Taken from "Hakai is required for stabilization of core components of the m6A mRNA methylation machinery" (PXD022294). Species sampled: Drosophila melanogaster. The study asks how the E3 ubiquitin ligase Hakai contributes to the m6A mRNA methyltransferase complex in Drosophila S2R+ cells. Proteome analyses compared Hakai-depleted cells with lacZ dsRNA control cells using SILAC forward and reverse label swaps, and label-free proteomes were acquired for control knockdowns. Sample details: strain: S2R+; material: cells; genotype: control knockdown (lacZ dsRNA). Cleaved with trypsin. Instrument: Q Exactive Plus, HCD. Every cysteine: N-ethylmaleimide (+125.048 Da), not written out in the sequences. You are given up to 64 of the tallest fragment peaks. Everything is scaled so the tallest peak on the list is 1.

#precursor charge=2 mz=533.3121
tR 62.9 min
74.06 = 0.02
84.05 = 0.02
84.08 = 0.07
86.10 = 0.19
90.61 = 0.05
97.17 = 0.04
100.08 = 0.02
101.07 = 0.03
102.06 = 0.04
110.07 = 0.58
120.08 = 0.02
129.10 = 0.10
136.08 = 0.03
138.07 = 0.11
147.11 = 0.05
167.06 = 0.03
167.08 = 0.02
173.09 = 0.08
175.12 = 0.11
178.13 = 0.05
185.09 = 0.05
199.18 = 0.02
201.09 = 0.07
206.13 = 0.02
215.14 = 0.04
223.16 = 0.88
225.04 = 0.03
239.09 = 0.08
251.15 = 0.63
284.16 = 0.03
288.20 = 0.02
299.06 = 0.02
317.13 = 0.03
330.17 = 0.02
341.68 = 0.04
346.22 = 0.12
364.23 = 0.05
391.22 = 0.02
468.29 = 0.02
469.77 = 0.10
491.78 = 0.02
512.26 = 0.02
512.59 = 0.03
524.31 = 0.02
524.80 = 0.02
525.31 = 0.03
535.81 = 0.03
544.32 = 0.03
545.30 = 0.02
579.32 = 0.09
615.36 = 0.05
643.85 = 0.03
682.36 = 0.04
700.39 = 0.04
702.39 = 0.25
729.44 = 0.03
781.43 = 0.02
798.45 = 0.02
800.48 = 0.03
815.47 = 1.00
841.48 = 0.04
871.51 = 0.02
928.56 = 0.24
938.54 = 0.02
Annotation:
175.12 → y(1)
288.20 → y(2)
544.32 → y(4)
615.36 → y(5)
702.39 → y(6)
815.47 → y(7)
928.56 → y(8)
251.15 → b(2)
364.23 → b(3)
798.45 → y(7)-NH3
346.22 → b(3)-H2O
223.16 → a(2)
524.31 → p-H2O++
524.80 → p-NH3++
84.05 → imm(Q-NH3)
86.10 → imm(L/I)
101.07 → imm(Q)
110.07 → imm(H)
Match: HILSAQQLR
Posterior probability: 99%
Lower-ranked matches: nothing close
Elemental formula: C46H80N16O13
Calculated mass: 1064.6091 Da
Precursor mass error: +0.5 ppm
Intensity explained: 70%
Bond coverage: 7 of 8
Order not fixed by the main ion series: none